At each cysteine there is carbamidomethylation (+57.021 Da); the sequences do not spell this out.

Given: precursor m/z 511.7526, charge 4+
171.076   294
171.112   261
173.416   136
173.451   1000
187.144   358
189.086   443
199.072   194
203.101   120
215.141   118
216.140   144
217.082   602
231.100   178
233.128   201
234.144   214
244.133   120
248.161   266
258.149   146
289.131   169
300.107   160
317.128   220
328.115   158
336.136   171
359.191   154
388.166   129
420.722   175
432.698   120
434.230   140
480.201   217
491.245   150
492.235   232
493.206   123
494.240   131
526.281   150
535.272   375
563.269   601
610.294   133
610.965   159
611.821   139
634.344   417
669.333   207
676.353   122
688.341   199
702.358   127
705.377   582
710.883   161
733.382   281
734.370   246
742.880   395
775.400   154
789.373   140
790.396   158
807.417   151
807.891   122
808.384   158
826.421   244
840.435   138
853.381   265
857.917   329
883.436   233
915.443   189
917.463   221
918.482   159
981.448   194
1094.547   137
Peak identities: y12(2+) at 742.88, a2 at 187.14, y14(2+) at 857.92, y7 at 853.38, y12-NH3(2+) at 734.37, y15-CH4SO(2+) at 883.44, y11(2+) at 669.33, y8 at 981.45, y15(2+) at 915.44, y12-CH4SO(2+) at 710.88, y13-CH4SO(2+) at 775.40, y3-NH3 at 359.19, y13(2+) at 807.42, y8(2+) at 491.25, y2-NH3 at 258.15, y10(2+) at 611.82, y9 at 1094.55, y5 at 610.29, b2 at 215.14
Putative IDs:
- ITDTEFDKIKNEM(+15.99)STQK (99%)
Modified residues: oxidation on M13; Formula: C86H142N22O33S; Calculated monoisotopic mass: 2042.9830 Da; Precursor error: -0.9 ppm; Share of listed intensity explained: 27%; From protein: Efflux ABC transporter, permease protein (HMPREF0397_0848, D5RCB3); Protein's organism: Fusobacterium nucleatum

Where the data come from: Taxonomy: Fusobacterium nucleatum subsp. nucleatum ATCC 23726. Digestion of the proteins employed trypsin. Peptides were fragmented with HCD and the spectra were recorded on Orbitrap Fusion.